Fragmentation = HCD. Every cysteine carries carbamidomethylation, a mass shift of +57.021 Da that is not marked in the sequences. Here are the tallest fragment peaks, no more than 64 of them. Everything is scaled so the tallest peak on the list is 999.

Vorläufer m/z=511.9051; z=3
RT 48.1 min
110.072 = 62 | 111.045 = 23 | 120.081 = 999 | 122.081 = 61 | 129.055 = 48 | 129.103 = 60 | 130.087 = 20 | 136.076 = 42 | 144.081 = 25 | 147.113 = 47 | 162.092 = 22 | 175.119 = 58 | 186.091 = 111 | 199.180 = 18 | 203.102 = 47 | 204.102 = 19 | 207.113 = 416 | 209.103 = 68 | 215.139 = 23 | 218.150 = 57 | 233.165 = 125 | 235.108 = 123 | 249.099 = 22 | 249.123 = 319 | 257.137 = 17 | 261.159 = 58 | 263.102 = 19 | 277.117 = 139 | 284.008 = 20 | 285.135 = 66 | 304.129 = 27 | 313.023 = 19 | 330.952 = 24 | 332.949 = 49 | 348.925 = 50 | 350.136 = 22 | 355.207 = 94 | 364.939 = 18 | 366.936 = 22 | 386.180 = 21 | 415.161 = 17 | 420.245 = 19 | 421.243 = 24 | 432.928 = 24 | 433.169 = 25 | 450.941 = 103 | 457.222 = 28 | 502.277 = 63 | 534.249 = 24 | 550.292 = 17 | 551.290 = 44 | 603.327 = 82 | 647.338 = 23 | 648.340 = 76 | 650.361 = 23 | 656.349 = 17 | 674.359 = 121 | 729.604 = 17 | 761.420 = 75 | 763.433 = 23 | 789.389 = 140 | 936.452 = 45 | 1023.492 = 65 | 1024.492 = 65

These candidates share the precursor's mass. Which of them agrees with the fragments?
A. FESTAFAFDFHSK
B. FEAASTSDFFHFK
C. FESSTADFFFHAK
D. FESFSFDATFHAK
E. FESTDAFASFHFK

Option: D; peptide: FESFSFDATFHAK.

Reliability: very strong, 99%
Fragment matches: 147.113: y1, 218.150: y2, 355.207: y3, 502.277: y4, 603.327: y5, 674.359: y6, 789.389: y7, 936.452: y8, 1023.492: y9, 277.117: b2, 129.103: y1-H2O, 130.087: y1-NH3, 656.349: y6-H2O, 249.123: a2, 207.113: int(SF-CO), 209.103: int(HA), 235.108: int(SF), 257.137: int(FH-CO), 263.102: int(FD), 285.135: int(FH), 350.136: int(SFD), 386.180: int(TFH), 457.222: int(ATFH), 110.072: imm H, 120.081: imm F, 1024.492: y9 13C